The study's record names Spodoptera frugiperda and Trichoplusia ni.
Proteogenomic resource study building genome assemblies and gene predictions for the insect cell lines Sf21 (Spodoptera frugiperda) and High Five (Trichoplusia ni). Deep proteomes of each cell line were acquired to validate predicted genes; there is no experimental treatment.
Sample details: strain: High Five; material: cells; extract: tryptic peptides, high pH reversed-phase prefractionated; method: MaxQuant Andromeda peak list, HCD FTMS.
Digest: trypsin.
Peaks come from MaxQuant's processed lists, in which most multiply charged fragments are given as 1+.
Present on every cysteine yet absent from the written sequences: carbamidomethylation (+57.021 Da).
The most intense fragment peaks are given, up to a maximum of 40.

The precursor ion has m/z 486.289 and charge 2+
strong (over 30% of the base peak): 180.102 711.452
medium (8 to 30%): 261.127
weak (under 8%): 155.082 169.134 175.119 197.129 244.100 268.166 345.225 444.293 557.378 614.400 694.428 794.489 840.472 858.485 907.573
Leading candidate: LM[Oxidation]PGLVGLR (firm, 99%)
Modified residues: oxidation on M2 | Elemental formula: C43H78N12O11S | From protein: fumarate hydratase (LOC113495603, A0A7E5VPI4) | Location: 197-205 | Precursor neutral mass: 970.563 Da | Residues the ladder does not order: G7-L8
Peaks accounted for:
m/z 175.12: y1+
m/z 345.23: y3+
m/z 444.29: y4+
m/z 557.38: y5+
m/z 614.40: y6+
m/z 711.45: y7+
m/z 858.49: y8+
m/z 261.13: b2+
m/z 694.43: y7-NH3+
m/z 794.49: y8-CH4SO+
m/z 197.13: b2-CH4SO+
m/z 155.08: int(PG)
m/z 268.17: int(PGL)